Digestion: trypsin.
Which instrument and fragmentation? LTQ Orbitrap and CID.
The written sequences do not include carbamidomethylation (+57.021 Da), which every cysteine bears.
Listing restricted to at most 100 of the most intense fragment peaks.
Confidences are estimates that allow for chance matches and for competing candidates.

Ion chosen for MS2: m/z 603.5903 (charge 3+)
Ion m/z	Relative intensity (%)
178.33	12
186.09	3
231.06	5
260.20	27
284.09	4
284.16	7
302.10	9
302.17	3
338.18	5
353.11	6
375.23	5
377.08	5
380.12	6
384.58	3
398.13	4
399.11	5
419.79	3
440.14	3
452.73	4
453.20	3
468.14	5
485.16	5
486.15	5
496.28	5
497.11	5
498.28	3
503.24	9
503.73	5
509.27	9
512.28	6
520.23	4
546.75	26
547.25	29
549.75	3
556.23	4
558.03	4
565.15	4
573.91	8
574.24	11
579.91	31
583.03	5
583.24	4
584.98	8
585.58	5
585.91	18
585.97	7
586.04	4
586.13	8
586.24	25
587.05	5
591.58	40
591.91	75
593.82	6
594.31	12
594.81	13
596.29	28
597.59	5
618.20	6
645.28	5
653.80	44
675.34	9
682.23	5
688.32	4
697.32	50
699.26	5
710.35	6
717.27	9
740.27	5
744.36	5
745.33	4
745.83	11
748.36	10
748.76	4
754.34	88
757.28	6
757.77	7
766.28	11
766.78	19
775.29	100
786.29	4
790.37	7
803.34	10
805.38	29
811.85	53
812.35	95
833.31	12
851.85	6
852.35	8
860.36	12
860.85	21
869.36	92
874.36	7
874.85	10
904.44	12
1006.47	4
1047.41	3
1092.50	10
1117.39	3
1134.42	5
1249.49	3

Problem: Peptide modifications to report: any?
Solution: Yes. Modification entry: deamidation on N2.

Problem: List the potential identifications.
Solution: AN[+0.9840]DNSDVSTNDYHDIK
Match probability: 95%

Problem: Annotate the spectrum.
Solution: {"b14²⁺": 775.29, "y14²⁺+i": 812.35, "y15²⁺": 869.36, "y13²⁺": 754.34, "y14²⁺": 811.85, "y12²⁺": 697.32, "y11²⁺": 653.80, "y15³⁺": 579.91, "y9²⁺+i": 547.25, "y10²⁺": 596.29, "y2": 260.20, "y9²⁺": 546.75, "y15-NH3²⁺": 860.85, "b14-NH3²⁺": 766.78, "y15-H2O²⁺": 860.36, "y13-NH3²⁺": 745.83, "b14-H2O²⁺": 766.28, "y14-NH3²⁺": 803.34, "y9": 1092.50, "b7": 717.27, "b3": 302.10, "y5": 675.34, "y8²⁺": 503.24, "y6": 790.37, "b6": 618.20, "y4": 512.28, "y11-NH3²⁺": 645.28, "b4-NH3": 399.11, "y3": 375.23, "internal N[+0.9840]D": 231.06, "b5-NH3": 486.15, "b5-H2O": 485.16, "b7-H2O": 699.26, "y5²⁺": 338.18, "precursor-H2O³⁺": 597.59, "b11": 1134.42, "y12-H2O²⁺": 688.32, "b4-H2O": 398.13, "b3-H2O": 284.09, "y13-H2O²⁺": 745.33, "b8-H2O": 786.29, "b11-NH3": 1117.39}